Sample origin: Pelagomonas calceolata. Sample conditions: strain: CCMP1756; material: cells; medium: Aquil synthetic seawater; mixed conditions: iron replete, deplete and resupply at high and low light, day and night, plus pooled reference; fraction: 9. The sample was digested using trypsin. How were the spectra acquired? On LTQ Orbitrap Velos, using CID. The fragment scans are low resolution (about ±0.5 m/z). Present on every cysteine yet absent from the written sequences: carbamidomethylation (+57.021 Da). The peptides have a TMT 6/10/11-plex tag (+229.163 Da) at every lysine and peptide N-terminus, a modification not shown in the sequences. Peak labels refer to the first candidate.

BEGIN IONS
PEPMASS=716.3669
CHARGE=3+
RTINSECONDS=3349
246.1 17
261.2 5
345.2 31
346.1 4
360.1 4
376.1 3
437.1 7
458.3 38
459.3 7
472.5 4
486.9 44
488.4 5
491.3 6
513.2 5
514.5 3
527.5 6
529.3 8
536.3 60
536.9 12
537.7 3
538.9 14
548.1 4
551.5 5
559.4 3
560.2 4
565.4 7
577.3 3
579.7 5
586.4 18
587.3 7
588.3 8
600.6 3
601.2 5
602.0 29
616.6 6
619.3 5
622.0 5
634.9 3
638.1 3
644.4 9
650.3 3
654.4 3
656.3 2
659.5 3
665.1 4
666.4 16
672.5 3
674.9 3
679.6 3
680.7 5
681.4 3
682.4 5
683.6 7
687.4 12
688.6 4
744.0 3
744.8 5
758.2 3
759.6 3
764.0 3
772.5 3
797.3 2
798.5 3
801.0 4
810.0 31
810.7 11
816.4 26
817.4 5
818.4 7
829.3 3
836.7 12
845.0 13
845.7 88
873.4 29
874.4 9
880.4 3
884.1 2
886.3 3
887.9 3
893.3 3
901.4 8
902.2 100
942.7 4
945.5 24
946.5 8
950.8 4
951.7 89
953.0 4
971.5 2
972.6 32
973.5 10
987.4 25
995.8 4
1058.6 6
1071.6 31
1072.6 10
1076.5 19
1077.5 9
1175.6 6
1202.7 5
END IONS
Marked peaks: 246.1 y2 +AR; 345.2 y3 +V; 529.3 y5 +AI; 586.4 y6 +G; 816.4 y8 +DD; 945.5 y9 +E; 1076.5 y10 +M; 538.9 y10^2; 1175.6 y11 +V; 588.3 y11^2; 559.4 b3 +IDT; 687.4 b5 +GA; 873.4 b7 +GE; 972.6 b8 +V; 486.9 b8^2; 1071.6 b9 +V; 536.3 b9^2; 1202.7 b10 +M; 602.0 b10^2; 666.4 b11^2 +E; 810.0 b14^2 +DDG; 902.2 b16^2 +AI; 951.7 b17^2 +V; 987.4 b18^2 +A; 458.3 y4 or b2; 836.7 b15-H2O^2 or y17-H2O^2; 845.7 y17^2 or b15^2; 587.3 y6 isotope; 817.4 y8 isotope; 874.4 b7 isotope; 946.5 y9 isotope; 973.5 b8 isotope; 1072.6 b9 isotope; 1077.5 y10 isotope
Top hit: IDTGAGEVVMEDDGAIVAR
Confidence in the match: firm, 99%
Mods: only the fixed ones | Formula: C87[13C]4H152N23[15N]O33S | Precursor mass error: +0.5 ppm | Share of listed intensity explained: 75% | Bonds covered: 12 of 18 | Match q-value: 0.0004